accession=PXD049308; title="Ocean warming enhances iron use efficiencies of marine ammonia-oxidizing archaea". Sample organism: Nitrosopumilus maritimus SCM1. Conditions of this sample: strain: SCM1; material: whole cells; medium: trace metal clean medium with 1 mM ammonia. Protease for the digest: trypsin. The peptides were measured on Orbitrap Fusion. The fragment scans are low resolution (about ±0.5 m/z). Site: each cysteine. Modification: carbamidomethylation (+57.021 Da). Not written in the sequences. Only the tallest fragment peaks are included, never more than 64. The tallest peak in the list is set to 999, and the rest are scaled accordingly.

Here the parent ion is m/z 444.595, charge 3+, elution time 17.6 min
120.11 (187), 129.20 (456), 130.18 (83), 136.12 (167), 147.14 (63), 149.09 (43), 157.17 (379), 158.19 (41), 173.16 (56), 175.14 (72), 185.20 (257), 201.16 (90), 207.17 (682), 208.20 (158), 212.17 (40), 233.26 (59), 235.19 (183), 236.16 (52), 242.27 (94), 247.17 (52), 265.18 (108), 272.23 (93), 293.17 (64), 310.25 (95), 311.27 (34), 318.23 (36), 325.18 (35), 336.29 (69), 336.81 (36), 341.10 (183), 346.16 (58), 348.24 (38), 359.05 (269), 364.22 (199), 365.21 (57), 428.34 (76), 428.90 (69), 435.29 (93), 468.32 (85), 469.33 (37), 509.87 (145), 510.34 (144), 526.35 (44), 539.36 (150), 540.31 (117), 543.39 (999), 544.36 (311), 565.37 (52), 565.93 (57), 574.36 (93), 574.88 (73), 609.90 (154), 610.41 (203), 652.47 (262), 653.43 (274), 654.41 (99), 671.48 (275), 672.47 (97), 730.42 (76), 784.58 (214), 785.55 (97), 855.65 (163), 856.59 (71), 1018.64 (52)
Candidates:
* LAEYALKPSIAR | 99%
Molecular formula: C61H102N16O17
Calculated mass: 1330.7609 Da
Precursor neutral mass: 1330.763 Da
Fragment matches:
175.14 → y1
543.39 → y5
272.23 → y5 2+
671.48 → y6
336.29 → y6 2+
784.58 → y7
855.65 → y8
1018.64 → y9
509.87 → y9 2+
574.36 → y10 2+
609.90 → y11 2+
185.20 → b2
526.35 → y5-NH3
653.43 → y6-H2O
565.37 → y10-H2O 2+
157.17 → a2 or y1-H2O
136.12 → immonium Y
544.36 → y5 13C
654.41 → y6-H2O 13C
672.47 → y6 13C
785.55 → y7 13C
856.59 → y8 13C